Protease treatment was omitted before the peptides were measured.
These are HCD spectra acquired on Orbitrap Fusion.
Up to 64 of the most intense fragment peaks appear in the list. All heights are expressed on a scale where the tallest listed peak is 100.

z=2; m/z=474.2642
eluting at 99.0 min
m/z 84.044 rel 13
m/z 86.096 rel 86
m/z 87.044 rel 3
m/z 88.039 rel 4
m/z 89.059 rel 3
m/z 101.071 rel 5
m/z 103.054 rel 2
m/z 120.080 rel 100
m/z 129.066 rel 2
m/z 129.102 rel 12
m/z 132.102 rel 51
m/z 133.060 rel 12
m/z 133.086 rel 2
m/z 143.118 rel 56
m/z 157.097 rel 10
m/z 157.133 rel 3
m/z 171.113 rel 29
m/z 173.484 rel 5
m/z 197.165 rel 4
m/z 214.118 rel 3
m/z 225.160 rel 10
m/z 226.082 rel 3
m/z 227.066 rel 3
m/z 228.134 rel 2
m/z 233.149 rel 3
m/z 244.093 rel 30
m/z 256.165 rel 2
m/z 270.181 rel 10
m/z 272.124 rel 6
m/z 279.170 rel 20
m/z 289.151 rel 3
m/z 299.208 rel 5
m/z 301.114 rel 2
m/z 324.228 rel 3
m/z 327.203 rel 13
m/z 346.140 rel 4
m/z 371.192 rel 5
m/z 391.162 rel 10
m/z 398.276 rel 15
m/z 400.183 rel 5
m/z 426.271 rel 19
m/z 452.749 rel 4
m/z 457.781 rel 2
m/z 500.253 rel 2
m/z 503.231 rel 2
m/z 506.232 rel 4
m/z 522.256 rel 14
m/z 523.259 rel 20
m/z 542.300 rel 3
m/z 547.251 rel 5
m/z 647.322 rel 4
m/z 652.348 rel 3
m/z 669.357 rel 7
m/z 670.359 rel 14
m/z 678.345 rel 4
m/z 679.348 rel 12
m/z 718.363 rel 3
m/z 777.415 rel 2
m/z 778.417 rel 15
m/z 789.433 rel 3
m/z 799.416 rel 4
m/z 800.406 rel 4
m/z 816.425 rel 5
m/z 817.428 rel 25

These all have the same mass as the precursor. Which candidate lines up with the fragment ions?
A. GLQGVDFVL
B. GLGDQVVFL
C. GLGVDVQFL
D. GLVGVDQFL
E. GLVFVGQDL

D

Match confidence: almost certain
Annotation: 84.044 (imm Q-17) | 86.096 (imm L/I) | 88.039 (imm D) | 101.071 (imm Q) | 120.080 (imm F) | 129.102 (VG-28 internal) | 132.102 (y1) | 143.118 (a2) | 157.097 (VG internal) | 171.113 (b2) | 244.093 (DQ internal) | 256.165 (VGV internal) | 270.181 (b3) | 272.124 (GVD internal) | 279.170 (y2) | 299.208 (a4) | 327.203 (b4) | 371.192 (VGVD internal) | 391.162 (DQF internal) | 398.276 (a5) | 400.183 (GVDQ internal) | 426.271 (b5) | 522.256 (y4) | 669.357 (b7) | 678.345 (y6) | 777.415 (y7) | 816.425 (b8)